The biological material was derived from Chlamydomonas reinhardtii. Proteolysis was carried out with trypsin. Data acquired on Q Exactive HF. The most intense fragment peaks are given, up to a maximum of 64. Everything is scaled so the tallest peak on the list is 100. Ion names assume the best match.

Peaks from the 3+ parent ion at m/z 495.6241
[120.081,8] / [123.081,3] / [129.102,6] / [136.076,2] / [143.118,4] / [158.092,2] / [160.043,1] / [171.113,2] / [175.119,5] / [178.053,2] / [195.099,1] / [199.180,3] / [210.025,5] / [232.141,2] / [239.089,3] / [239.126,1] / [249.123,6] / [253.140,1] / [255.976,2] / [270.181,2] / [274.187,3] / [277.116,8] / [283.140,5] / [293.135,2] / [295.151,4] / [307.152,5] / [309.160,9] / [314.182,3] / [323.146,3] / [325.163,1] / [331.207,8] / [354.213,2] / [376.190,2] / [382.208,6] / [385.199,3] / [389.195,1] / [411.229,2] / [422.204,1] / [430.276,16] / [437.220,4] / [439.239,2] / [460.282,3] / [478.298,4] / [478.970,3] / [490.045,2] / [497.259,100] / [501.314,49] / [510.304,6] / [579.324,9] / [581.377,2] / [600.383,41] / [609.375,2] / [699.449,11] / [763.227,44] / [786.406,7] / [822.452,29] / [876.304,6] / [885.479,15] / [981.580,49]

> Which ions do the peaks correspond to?
175.119: y1+, 232.141: y2+, 331.207: y3+, 430.276: y4+, 501.314: y5+, 600.383: y6+, 699.449: y7+, 981.580: y10+, 277.116: b2+, 376.190: b3+, 786.406: b7+, 885.479: b8+, 158.092: y1-NH3+, 314.182: y3-NH3+, 385.199: b7-NH3++, 249.123: a2+, 143.118: VA-CO internal, 171.113: VA internal, 270.181: VVA internal, 283.140: PGQ internal, 382.208: PGQV internal, 120.081: imm. F

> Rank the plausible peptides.
FEVKPGQVVAVVGR
Match confidence: 0.99